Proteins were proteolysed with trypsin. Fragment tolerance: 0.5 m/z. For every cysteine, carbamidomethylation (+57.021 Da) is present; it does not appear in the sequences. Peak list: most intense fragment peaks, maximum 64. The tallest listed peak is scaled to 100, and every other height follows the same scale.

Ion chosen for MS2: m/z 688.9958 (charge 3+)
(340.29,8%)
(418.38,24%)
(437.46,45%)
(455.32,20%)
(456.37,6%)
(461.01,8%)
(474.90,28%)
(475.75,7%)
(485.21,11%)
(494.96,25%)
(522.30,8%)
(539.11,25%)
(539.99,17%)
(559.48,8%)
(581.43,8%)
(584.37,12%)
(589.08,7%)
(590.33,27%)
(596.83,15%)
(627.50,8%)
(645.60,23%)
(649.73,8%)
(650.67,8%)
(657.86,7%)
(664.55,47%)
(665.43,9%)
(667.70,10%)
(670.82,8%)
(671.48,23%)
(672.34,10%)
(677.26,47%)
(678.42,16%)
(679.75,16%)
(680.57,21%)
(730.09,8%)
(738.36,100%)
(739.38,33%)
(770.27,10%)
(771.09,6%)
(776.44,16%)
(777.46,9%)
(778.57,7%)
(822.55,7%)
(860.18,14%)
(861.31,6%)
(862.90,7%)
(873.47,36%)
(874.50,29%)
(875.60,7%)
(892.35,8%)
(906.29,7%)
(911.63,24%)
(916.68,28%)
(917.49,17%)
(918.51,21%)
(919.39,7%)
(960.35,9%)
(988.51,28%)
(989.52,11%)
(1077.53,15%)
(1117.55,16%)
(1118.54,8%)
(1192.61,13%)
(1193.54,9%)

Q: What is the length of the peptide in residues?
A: 19 residues long.

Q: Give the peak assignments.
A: 590.33 = y6, 677.26 = y7, 776.44 = y8, 873.47 = y9, 437.46 = y9^2, 988.51 = y10, 494.96 = y10^2, 1117.55 = y11, 559.48 = y11^2, 664.55 = y13^2, 474.90 = b8^2, 1077.53 = b9, 1192.61 = b10, 596.83 = b10^2, 645.60 = b11^2, 860.18 = b16^2, 916.68 = b17^2, 418.38 = y4 or b7^2, 738.36 = b6 or b13^2, 678.42 = y7 iso1, 777.46 = y8 iso1, 989.52 = y10 iso1, 1118.54 = y11 iso1, 1193.54 = b10 iso1

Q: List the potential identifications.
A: HDEIDQPLEDPVSGDAISK (secure)

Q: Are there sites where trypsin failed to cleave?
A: No.

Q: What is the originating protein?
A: V-type proton ATPase subunit a (CGI_10020638, K1QKL8), residues 211 to 229; the same sequence is also encoded elsewhere (other genes: 3).

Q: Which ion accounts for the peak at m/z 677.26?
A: Assignment for m/z 677.26: y7, i.e. the last 7 residues (SGDAISK), charge 1+.